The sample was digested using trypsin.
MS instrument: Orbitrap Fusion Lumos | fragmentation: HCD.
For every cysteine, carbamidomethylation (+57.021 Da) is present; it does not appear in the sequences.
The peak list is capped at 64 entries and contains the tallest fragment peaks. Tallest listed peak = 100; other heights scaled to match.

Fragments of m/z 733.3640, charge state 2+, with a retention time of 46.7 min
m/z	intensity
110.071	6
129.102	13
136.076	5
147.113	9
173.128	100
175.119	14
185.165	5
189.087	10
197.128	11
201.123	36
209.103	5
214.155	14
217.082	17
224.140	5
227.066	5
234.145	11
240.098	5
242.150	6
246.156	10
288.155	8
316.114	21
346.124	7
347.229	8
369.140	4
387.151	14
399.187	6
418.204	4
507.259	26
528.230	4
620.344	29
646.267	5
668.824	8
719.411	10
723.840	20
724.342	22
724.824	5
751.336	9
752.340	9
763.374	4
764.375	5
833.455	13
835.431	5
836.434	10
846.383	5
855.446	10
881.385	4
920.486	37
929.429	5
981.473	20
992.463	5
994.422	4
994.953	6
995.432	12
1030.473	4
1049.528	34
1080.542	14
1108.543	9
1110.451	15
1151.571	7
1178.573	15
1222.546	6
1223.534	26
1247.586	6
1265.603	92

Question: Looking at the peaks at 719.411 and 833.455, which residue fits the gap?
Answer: Measured gap 114.044 versus residue mass 114.043: a match to asparagine (N).

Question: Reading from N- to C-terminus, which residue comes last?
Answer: Lysine, K.

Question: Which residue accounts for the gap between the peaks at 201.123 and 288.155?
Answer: The residue matching the gap of 87.032 is serine (S), residue mass 87.032.

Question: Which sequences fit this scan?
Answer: {"TVSEESNVLCLSK": "99%"}

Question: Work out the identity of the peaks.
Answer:
y1-18: 129.10
y1: 147.11
a2: 173.13
internal SE-28: 189.09
b2: 201.12
internal SE: 217.08
y2: 234.15
b3: 288.16
internal SEE: 346.12
y3: 347.23
b4-18: 399.19
y4: 507.26
b5-18: 528.23
y5: 620.34
y6: 719.41
y7: 833.46
b8: 846.38
y8: 920.49
y9: 1049.53
y10: 1178.57
y11-18: 1247.59
y11: 1265.60

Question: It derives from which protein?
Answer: Elongation factor 2 (EEF2, P13639), residues 582 to 594.

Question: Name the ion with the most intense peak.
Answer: What appears at m/z 173.128 is a2, namely the first 2 residues (TV), charge 1+, minus CO.